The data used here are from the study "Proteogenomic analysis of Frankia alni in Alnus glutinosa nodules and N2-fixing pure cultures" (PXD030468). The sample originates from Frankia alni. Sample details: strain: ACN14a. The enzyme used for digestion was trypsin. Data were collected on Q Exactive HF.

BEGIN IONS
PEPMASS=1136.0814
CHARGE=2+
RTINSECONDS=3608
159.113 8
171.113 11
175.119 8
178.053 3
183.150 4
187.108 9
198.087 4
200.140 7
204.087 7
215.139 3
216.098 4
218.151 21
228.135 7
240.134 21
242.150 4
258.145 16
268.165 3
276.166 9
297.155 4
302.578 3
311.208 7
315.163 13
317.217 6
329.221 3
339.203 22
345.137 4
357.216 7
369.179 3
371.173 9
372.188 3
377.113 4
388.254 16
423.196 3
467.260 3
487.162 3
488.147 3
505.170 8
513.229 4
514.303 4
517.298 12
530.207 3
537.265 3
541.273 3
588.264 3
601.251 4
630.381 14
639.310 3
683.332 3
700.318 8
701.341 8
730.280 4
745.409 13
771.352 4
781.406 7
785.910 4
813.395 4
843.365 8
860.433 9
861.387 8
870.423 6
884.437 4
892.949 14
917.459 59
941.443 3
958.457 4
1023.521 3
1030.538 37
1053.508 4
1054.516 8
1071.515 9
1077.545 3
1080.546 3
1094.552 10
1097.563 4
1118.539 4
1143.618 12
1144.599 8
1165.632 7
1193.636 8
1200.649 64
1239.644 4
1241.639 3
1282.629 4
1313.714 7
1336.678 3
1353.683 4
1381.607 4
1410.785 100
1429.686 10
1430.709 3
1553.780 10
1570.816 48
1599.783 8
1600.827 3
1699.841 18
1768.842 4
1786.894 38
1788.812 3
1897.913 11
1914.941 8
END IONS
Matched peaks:
218.151: y2 +AK
317.217: y3 +V
388.254: y4 +A
517.298: y5 +E
630.381: y6 +I
745.409: y7 +D
860.433: y8 +D
917.459: y9 +G
1030.538: y10 +I
1143.618: y11 +L
1200.649: y12 +G
1313.714: y13 +I
1410.785: y14 +P
1570.816: y15 +C[+57.0215]
785.910: y15++
1699.841: y16 +E
1786.894: y17 +S
1914.941: y18 +Q
171.113: b2 +GI
258.145: b3 +S
357.216: b4 +V
701.341: b7 +QSE
861.387: b8 +C[+57.0215]
1071.515: b10 +PI
1241.639: b12 +GL
200.140: y2-H2O
1553.780: y15-NH3
1897.913: y18-NH3
240.134: b3-H2O
339.203: b4-H2O
467.260: b5-H2O
683.332: b7-H2O
843.365: b8-H2O
1053.508: b10-H2O
1336.678: b13-H2O
329.221: a4
159.113: int SV-CO
187.108: int SV
198.087: int QS-H2O
216.098: int QS
228.135: int VQ
242.150: int AVA
268.165: int PIG
297.155: int SVQ-H2O
315.163: int SVQ
345.137: int QSE
371.173: int C[+57.0215]PI
377.113: int SEC[+57.0215]
505.170: int QSEC[+57.0215]
Best match: GISVQSEC[+57.0215]PIGLIGDDIEAVAK
Posterior probability: 0.99
Modifications: carbamidomethylation on C8
Bond coverage: 19 of 21
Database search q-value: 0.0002
Protein match: Nitrogenase protein alpha chain (nifD, Q0RAV5)
Residues: 149-170
Taxon: Frankia alni